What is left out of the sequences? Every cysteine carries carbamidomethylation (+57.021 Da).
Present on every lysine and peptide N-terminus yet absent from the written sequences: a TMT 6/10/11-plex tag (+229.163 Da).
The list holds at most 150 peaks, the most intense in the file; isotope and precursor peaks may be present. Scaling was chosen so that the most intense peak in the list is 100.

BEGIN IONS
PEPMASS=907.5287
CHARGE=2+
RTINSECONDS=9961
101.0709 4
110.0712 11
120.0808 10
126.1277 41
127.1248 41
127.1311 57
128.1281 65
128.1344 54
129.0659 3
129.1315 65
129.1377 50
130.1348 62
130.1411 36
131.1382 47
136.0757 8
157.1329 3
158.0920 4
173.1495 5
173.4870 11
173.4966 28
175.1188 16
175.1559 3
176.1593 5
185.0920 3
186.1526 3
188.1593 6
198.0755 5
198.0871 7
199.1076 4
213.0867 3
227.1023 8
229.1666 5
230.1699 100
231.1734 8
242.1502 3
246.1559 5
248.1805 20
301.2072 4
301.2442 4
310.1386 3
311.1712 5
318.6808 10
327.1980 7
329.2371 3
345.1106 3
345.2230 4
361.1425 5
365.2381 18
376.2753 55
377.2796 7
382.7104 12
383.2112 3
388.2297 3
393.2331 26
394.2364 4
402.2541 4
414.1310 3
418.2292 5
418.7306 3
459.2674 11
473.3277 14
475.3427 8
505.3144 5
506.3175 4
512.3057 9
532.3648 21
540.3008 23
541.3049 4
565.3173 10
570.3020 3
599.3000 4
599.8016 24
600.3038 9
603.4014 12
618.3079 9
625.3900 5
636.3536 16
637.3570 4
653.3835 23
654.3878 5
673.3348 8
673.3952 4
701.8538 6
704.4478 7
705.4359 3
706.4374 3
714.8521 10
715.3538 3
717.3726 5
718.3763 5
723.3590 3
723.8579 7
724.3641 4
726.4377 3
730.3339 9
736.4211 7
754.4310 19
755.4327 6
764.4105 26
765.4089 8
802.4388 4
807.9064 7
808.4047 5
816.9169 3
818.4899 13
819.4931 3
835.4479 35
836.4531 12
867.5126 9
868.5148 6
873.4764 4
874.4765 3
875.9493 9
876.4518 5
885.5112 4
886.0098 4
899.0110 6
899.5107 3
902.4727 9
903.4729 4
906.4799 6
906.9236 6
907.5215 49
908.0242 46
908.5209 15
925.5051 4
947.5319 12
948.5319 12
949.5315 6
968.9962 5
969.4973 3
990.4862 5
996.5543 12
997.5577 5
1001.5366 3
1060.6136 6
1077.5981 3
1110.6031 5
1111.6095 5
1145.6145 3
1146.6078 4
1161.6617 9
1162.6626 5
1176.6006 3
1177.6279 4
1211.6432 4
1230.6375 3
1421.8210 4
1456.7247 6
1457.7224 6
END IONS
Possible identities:
1. YFLTLENTAGVK: near certain, 99%
Modifications: only the fixed ones
Formula: C79[13C]8H138N16[15N]2O23
Bond coverage: 11 of 11
Peak annotations:
* 120.0808 = imm. F
* 126.1277 = tag reporter
* 127.1248 = tag reporter
* 127.1311 = tag reporter
* 128.1281 = tag reporter
* 128.1344 = tag reporter
* 129.1315 = tag reporter
* 129.1377 = tag reporter
* 130.1348 = tag reporter
* 130.1411 = tag reporter
* 131.1382 = tag reporter
* 136.0757 = imm. Y
* 230.1699 = tag ion
* 231.1734 = tag ion+i
* 365.2381 = a1
* 376.2753 = y1
* 377.2796 = y1+i
* 393.2331 = b1
* 394.2364 = b1+i
* 475.3427 = y2
* 512.3057 = a2
* 532.3648 = y3
* 540.3008 = b2
* 541.3049 = b2+i
* 603.4014 = y4
* 625.3900 = a3
* 653.3835 = b3
* 654.3878 = b3+i
* 704.4478 = y5
* 726.4377 = a4
* 736.4211 = b4-18
* 754.4310 = b4
* 755.4327 = b4+i
* 818.4899 = y6
* 819.4931 = y6+i
* 867.5126 = b5
* 868.5148 = b5+i
* 899.0110 = parent-17^2
* 899.5107 = parent-17^2+i
* 907.5215 = parent^2
* 908.0242 = parent^2+i
* 908.5209 = parent^2+2i
* 947.5319 = y7
* 948.5319 = y7+i
* 949.5315 = y7+2i
* 996.5543 = b6
* 997.5577 = b6+i
* 1060.6136 = y8
* 1110.6031 = b7
* 1111.6095 = b7+i
* 1161.6617 = y9
* 1162.6626 = y9+i
* 1211.6432 = b8
* 1421.8210 = y11

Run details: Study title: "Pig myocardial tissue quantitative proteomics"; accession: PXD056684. In terms of species, the sample is from Sus scrofa domesticus. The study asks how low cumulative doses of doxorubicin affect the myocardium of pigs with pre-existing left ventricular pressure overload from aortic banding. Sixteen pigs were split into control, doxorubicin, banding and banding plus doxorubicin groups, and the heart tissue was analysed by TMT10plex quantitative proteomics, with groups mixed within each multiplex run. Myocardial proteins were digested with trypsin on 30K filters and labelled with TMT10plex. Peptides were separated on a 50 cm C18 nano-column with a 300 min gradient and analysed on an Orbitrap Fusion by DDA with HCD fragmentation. Recorded for this sample: strain: Large White; material: myocardial tissue. Enzyme: trypsin. Instrument: Orbitrap Fusion, HCD.